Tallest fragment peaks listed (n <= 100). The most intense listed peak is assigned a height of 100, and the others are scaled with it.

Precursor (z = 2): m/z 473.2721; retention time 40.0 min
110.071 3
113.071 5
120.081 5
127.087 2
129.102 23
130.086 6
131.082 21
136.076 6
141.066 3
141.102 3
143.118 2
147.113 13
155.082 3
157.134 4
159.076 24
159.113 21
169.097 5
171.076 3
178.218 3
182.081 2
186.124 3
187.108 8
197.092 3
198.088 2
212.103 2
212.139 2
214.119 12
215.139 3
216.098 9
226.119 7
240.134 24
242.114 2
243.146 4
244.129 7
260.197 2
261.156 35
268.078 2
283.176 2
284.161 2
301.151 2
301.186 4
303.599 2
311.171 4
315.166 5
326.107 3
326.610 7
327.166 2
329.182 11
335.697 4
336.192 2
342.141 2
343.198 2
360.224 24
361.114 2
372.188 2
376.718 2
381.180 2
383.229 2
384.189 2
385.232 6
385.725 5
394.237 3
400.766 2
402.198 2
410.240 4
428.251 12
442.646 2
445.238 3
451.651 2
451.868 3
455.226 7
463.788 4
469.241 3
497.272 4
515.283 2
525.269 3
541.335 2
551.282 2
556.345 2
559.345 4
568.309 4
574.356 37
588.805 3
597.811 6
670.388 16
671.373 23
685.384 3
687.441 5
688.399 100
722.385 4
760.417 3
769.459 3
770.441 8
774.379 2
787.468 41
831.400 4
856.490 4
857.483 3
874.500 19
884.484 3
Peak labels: 147.113 [y1 +K]; 261.156 [y2 +N]; 360.224 [y3 +V]; 574.356 [y5 +TL]; 688.399 [y6 +N]; 787.468 [y7 +V]; 394.237 [y7++]; 874.500 [y8 +S]; 159.076 [b2 +AS]; 372.188 [b4 +VN]; 685.384 [b7 +TLV]; 129.102 [y1-H2O]; 130.086 [y1-NH3]; 243.146 [y2-H2O]; 244.129 [y2-NH3]; 343.198 [y3-NH3]; 556.345 [y5-H2O]; 670.388 [y6-H2O]; 671.373 [y6-NH3]; 335.697 [y6-H2O++]; 336.192 [y6-NH3++]; 769.459 [y7-H2O]; 770.441 [y7-NH3]; 385.232 [y7-H2O++]; 385.725 [y7-NH3++]; 856.490 [y8-H2O]; 141.066 [b2-H2O]; 240.134 [b3-H2O]; 455.226 [b5-H2O]; 568.309 [b6-H2O]; 131.082 [a2]; 159.113 [internal SV-CO]; 169.097 [internal SV-H2O]; 186.124 [internal VN-CO]; 187.108 [internal SV]; 198.088 [internal NT-H2O]; 214.119 [internal VN]; 215.139 [internal TL]; 216.098 [internal NT]; 301.151 [internal SVN]; 311.171 [internal NTL-H2O]; 315.166 [internal VNT]; 329.182 [internal NTL]; 402.198 [internal SVNT]; 428.251 [internal VNTL]
Top hit: ASVNTLVNK
Confidence in the match: very strong
Chemical formula: C40H72N12O14
Theoretical neutral mass: 944.5291 Da
Error: +0.6 ppm
Backbone bonds with an ion: 7 of 8
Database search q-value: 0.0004
From protein: Arfaptin-1 (ARFIP1, P53367)
Protein positions: 240-248
Organism: Homo sapiens
Measured neutral mass: 944.530 Da
Order taken from the database: T5-L6

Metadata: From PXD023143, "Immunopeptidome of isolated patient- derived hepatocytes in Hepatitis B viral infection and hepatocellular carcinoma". Organism(s): Homo sapiens. Experimental condition: extract: HLA-I bound peptides (immunoprecipitation). The peptides were measured without protease digestion. Recorded with HCD fragmentation (instrument: Orbitrap Fusion Lumos).